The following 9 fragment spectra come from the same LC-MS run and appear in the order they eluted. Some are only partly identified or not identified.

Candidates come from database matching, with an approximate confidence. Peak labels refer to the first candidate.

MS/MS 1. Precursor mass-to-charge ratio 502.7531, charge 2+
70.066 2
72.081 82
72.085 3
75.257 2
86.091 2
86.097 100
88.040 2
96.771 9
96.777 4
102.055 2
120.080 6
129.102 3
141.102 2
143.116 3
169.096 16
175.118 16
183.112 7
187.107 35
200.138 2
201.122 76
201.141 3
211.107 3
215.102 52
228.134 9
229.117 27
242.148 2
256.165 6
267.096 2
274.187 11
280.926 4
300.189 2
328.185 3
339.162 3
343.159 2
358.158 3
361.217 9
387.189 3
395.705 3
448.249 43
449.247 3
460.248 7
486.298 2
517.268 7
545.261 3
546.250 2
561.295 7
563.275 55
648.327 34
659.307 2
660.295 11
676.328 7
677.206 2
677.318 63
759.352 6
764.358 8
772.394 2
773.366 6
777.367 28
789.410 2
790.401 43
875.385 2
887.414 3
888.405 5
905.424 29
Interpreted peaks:
- y1, 175.118
- y2, 274.187
- y3, 361.217
- y4, 448.249
- y5, 563.275
- y6, 677.318
- y6 2+, 339.162
- y7, 790.401
- y7 2+, 395.705
- y8, 905.424
- b2, 215.102
- b3, 328.185
- y5-H2O, 545.261
- y5-NH3, 546.250
- y6-H2O, 659.307
- y6-NH3, 660.295
- y7-H2O, 772.394
- y7-NH3 2+, 387.189
- y8-H2O, 887.414
- y8-NH3, 888.405
- a2, 187.107
- a3, 300.189
- LN-CO internal, 200.138
- DL-CO internal, 201.122
- LN internal, 228.134
- DL internal, 229.117
- DLN internal, 343.159
- Imm-V, 72.081
- Imm-L/I, 86.097
- Imm-D, 88.040
Leading candidate: VDLNN[Deamidated]SSVR, probability 99%
Elemental formula: C40H69N13O17; Backbone bonds with an ion: 8 of 8; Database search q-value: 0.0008; Order not fixed by the main ion series: none

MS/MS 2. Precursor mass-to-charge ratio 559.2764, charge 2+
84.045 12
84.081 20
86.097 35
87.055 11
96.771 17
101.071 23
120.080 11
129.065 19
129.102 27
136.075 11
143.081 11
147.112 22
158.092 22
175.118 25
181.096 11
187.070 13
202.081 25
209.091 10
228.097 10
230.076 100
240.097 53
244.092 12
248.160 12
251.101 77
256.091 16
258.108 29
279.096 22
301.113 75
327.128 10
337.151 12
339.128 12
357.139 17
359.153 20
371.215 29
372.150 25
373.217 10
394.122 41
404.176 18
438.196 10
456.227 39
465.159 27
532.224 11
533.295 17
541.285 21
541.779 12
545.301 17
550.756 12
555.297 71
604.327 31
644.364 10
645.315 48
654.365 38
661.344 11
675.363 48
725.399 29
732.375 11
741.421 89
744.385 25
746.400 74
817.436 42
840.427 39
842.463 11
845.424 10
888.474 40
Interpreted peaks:
- y1, 147.112
- y2, 248.160
- y5, 533.295
- y6, 604.327
- y7, 675.363
- y8, 746.400
- y9, 817.436
- y10, 888.474
- b2, 230.076
- b3, 301.113
- b4, 372.150
- y1-H2O, 129.102
- a1, 87.055
- a2, 202.081
- precursor-NH3 2+, 550.756
- AGD internal, 244.092
- DAA internal, 258.108
- Imm-K-NH3, 84.081
- Imm-L/I, 86.097
Leading candidate: [Carbamidomethyl]-GDAAAAAGDLTK, probability 65%; or GD[Carbamidomethyl]AAAAAGDLTK, probability 5%

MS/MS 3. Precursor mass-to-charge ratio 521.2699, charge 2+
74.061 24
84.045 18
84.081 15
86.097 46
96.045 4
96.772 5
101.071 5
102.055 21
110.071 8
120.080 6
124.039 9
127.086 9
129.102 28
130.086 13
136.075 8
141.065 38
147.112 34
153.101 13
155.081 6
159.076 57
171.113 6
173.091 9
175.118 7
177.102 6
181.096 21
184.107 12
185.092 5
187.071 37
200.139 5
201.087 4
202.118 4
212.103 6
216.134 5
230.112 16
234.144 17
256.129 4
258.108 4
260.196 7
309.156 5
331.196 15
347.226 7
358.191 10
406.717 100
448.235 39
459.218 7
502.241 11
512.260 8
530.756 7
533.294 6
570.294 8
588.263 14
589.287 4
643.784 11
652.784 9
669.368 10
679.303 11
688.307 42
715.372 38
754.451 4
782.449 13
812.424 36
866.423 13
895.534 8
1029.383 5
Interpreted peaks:
- y1, 147.112
- y2, 234.144
- y3, 331.196
- y6, 715.372
- y6 2+, 358.191
- y7, 812.424
- y7 2+, 406.717
- b3, 230.112
- y1-H2O, 129.102
- y1-NH3, 130.086
- y2-H2O, 216.134
- y8-H2O 2+, 448.235
- b3-H2O, 212.103
- b4-H2O, 309.156
- a2, 101.071
- a3, 202.118
- precursor-H2O 2+, 512.260
- GTP internal, 256.129
- Imm-T, 74.061
- Imm-K-NH3, 84.081
Leading candidate: AGTPPTWPSK, probability 99%
Elemental formula: C48H72N12O14; Backbone bonds with an ion: 5 of 9; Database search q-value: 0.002; Order not fixed by the main ion series: A1-T3, P5-W7

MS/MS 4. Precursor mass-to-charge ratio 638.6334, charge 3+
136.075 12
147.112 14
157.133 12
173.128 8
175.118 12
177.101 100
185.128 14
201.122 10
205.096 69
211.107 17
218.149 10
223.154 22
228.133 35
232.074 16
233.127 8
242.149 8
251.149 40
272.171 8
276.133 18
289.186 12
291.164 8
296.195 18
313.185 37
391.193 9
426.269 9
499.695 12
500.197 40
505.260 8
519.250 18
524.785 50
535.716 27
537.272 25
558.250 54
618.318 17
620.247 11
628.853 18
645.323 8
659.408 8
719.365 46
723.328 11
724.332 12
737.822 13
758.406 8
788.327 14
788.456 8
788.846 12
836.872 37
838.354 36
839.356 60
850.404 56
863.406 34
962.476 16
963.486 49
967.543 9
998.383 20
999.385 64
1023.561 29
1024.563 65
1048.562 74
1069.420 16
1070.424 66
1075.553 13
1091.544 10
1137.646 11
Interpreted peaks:
- y1, 175.118
- y11 2+, 737.822
- y13 2+, 836.872
- y13 3+, 558.250
- b3, 242.149
- y7-NH3, 850.404
- Imm-Y, 136.075
Leading candidate: AGIPTEEYE[Carbamidomethyl]QYKDGTR, probability 5%; or AGIPTE[Carbamidomethyl]EYEQYKDGTR, probability 5%; or AGIPTEE[Carbamidomethyl]YEQYKDGTR, probability 5%; or AGIPTEEYEQYK[Carbamidomethyl]DGTR, probability 5%

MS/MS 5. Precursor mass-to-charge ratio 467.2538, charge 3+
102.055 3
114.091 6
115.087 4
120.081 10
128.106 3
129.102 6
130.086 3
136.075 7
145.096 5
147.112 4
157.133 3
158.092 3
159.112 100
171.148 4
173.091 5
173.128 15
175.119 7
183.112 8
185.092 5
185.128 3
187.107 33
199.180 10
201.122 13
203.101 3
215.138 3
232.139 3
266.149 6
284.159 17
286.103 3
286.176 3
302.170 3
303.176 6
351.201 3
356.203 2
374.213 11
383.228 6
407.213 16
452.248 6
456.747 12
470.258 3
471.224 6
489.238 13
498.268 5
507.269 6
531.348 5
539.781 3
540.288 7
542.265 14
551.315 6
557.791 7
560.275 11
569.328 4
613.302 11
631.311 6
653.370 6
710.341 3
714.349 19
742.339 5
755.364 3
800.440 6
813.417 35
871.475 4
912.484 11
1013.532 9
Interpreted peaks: no ion series assigned
Leading candidate: no peptide assigned

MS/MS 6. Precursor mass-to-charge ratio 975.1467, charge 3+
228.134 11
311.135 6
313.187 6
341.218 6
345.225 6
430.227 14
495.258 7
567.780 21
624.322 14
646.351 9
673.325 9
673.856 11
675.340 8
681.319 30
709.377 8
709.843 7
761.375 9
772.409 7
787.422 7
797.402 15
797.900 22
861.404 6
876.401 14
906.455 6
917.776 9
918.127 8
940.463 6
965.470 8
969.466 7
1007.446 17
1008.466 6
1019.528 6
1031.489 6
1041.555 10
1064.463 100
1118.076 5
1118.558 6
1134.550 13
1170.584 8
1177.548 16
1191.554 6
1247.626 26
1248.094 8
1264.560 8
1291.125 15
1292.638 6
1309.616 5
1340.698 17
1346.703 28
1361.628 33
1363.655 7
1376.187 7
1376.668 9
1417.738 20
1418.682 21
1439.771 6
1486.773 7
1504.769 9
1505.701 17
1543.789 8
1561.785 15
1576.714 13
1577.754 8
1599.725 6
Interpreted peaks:
- y3, 345.225
- y6, 646.351
- y7, 761.375
- y8, 876.401
- y9, 1007.446
- y10, 1064.463
- y11, 1177.548
- y12, 1264.560
- y13, 1361.628
- y13 2+, 681.319
- y14, 1418.682
- y14 2+, 709.843
- y15, 1505.701
- y16, 1576.714
- b3, 313.187
- b9, 906.455
- b10, 1019.528
- b11, 1134.550
- b11 2+, 567.780
- b12, 1247.626
- b12 2+, 624.322
- b13, 1346.703
- b13 2+, 673.856
- b14, 1417.738
- b14 2+, 709.377
- b15, 1504.769
- b16, 1561.785
- b5-NH3, 495.258
- b15-H2O, 1486.773
- b16-H2O, 1543.789
- b16-H2O 2+, 772.409
Leading candidate: LAQAQAADHLDLVASGPSIGMDDEATAVR at M+1, probability 99%
Elemental formula: C122H200N36O45S; Backbone bonds with an ion: 17 of 28; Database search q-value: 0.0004; Order not fixed by the main ion series: L1-Q3, A4-H9, E24-T26, A27-R29

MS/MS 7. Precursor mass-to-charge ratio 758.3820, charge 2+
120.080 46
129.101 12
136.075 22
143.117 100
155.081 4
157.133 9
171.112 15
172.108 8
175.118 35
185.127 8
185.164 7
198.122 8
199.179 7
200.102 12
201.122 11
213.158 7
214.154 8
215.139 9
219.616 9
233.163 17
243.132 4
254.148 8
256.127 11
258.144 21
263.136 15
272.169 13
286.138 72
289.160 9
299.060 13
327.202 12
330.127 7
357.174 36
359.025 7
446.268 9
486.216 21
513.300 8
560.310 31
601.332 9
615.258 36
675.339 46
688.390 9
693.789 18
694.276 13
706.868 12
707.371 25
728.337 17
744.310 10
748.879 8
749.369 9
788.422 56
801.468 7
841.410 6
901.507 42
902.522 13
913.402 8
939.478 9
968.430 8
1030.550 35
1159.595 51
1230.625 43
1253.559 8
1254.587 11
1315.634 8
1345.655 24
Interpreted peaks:
- y1, 175.118
- y2, 289.160
- y5, 560.310
- y6, 675.339
- y7, 788.422
- y8, 901.507
- y9, 1030.550
- y10, 1159.595
- y11, 1230.625
- y12, 1345.655
- b1, 171.112
- b2, 286.138
- b3, 357.174
- b4, 486.216
- b5, 615.258
- b6, 728.337
- a1, 143.117
- a2, 258.144
- precursor-H2O 2+, 749.369
- AI-CO internal, 157.133
- AI internal, 185.127
- EL-CO internal, 215.139
- EL internal, 243.132
- AEE internal, 330.127
Leading candidate: [Carbamidomethyl]-IDAEELLDSAINR, probability 90%
Elemental formula: C63H106N18O25; Backbone bonds with an ion: 10 of 12; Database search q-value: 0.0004; Order not fixed by the main ion series: S9-I11

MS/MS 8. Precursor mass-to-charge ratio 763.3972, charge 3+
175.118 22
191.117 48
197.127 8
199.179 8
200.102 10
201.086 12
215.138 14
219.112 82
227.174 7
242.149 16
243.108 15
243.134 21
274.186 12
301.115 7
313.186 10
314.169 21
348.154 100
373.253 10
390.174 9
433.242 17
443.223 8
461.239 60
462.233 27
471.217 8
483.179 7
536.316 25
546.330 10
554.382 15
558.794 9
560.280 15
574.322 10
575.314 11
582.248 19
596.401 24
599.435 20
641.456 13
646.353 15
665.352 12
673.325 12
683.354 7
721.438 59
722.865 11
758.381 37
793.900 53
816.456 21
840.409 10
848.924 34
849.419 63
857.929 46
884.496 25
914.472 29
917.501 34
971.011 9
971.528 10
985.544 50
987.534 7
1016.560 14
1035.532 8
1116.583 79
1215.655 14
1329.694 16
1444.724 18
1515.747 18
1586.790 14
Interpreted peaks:
- y1, 175.118
- y2, 274.186
- y3, 373.253
- y4, 536.316
- y5, 721.438
- y6, 884.496
- y7, 985.544
- y8, 1116.583
- y8 2+, 558.794
- y9, 1215.655
- y10, 1329.694
- y10 2+, 665.352
- y11, 1444.724
- y11 2+, 722.865
- y12, 1515.747
- y12 2+, 758.381
- y13, 1586.790
- y13 2+, 793.900
- y14 2+, 857.929
- y15 2+, 914.472
- y16 2+, 971.011
- y17 2+, 1035.532
- b2, 219.112
- b3, 348.154
- b4, 461.239
- b5, 574.322
- y14-H2O 2+, 848.924
- y14-NH3 2+, 849.419
- b4-H2O, 443.223
- a2, 191.117
- a4, 433.242
- a5, 546.330
- LI-CO internal, 199.179
- QA internal, 200.102
- AE internal, 201.086
- EL-CO internal, 215.138
- LI internal, 227.174
- IQ internal, 242.149
- EL internal, 243.134
- ADN internal, 301.115
- IQA internal, 313.186
- AEL internal, 314.169
Leading candidate: FAELIQAADNVMTYK[Carbamidomethyl]YVVR, probability 90%
Elemental formula: C104H162N26O30S; Backbone bonds with an ion: 17 of 18; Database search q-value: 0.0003; Order not fixed by the main ion series: F1-A2

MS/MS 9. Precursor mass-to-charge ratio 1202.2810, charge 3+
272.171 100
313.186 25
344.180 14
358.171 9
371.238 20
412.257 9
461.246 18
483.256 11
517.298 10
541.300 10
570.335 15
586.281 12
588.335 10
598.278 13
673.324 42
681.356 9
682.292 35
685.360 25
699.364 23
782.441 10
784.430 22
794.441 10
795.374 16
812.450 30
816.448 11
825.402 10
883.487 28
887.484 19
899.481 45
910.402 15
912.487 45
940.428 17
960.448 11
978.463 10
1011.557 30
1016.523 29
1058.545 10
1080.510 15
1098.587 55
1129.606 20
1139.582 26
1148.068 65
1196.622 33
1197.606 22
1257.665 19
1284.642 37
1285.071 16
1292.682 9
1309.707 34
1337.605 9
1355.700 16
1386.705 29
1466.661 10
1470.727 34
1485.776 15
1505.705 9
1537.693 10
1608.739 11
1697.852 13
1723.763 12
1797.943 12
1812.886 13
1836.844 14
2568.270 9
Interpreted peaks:
- y2, 272.171
- y3, 371.238
- y5, 570.335
- y6, 685.360
- y7, 784.430
- y8, 912.487
- y10, 1098.587
- y12, 1355.700
- y13, 1470.727
- y16, 1697.852
- y17, 1812.886
- y22 2+, 1148.068
- b4, 358.171
- b6, 586.281
- b7, 699.364
- b8, 812.450
- b9, 883.487
- b12, 1196.622
- b13, 1309.707
- b7-H2O, 681.356
- b8-H2O, 794.441
- b13-NH3, 1292.682
- LAQ internal, 313.186
- PATNV internal, 483.256
- PATNVD internal, 598.278
Leading candidate: SAQAVELLAQQGIPATNVDGGIDAWSVQVDQAVPR at M+1, probability 98%
Elemental formula: C156H251N45O53; Backbone bonds with an ion: 18 of 34; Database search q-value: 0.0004; Order not fixed by the main ion series: S1-A4, V5-E6, Q10-G12, P14-V18, G20-I22, A24-W25, S26-V27, Q31-A32, P34-R35

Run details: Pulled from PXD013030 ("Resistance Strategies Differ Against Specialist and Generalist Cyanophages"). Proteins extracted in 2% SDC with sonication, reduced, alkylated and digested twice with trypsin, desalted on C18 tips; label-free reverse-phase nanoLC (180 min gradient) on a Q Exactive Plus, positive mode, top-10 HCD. The proteins were cleaved with trypsin. Fragment ions were generated by HCD.